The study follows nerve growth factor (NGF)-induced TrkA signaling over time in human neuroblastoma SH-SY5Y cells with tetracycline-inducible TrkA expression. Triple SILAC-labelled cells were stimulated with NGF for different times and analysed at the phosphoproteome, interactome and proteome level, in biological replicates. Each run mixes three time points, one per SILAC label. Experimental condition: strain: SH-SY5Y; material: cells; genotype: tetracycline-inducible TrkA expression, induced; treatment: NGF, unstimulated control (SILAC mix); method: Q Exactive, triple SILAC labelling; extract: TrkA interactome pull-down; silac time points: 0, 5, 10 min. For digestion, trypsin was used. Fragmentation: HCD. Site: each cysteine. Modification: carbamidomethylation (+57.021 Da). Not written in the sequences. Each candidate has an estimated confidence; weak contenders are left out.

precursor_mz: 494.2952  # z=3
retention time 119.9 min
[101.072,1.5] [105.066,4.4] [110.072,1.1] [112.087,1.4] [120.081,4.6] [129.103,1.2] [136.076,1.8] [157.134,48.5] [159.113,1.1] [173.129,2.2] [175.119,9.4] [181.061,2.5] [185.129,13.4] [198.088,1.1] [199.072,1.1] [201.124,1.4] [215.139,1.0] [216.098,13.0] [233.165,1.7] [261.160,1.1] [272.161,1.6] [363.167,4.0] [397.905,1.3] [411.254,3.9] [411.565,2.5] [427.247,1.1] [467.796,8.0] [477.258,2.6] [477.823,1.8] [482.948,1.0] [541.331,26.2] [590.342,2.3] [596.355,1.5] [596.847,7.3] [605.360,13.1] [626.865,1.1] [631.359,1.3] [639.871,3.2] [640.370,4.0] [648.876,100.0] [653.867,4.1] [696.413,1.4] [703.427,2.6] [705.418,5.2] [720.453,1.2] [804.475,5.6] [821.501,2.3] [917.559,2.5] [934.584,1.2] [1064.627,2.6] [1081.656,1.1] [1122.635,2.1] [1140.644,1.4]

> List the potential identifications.
ALSQFLTLIYRR, secure

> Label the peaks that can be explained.
175.12: y1 | 720.45: y5 | 821.50: y6 | 411.25: y6++ | 934.58: y7 | 467.80: y7++ | 1081.66: y8 | 541.33: y8++ | 605.36: y9++ | 648.88: y10++ | 705.42: y11++ | 185.13: b2 | 272.16: b3 | 477.26: y3-NH3 | 590.34: y4-NH3 | 703.43: y5-NH3 | 804.48: y6-NH3 | 917.56: y7-NH3 | 1064.63: y8-NH3 | 596.36: y9-H2O++ | 596.85: y9-NH3++ | 639.87: y10-H2O++ | 696.41: y11-H2O++ | 157.13: a2 | 173.13: int. LS-CO | 198.09: int. SQ-H2O | 201.12: int. LS | 215.14: int. LT | 216.10: int. SQ | 233.17: int. FL-CO | 261.16: int. FL | 363.17: int. SQF | 101.07: Q immonium | 112.09: R-NH3 immonium | 120.08: F immonium | 136.08: Y immonium | 640.37: y10-H2O++ isotope

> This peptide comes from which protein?
Retrotransposon-like protein 1 (RTL1, A6NKG5), residues 1317 to 1328.

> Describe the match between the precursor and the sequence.
theoretical_mz=494.2927; error=+5.1 ppm.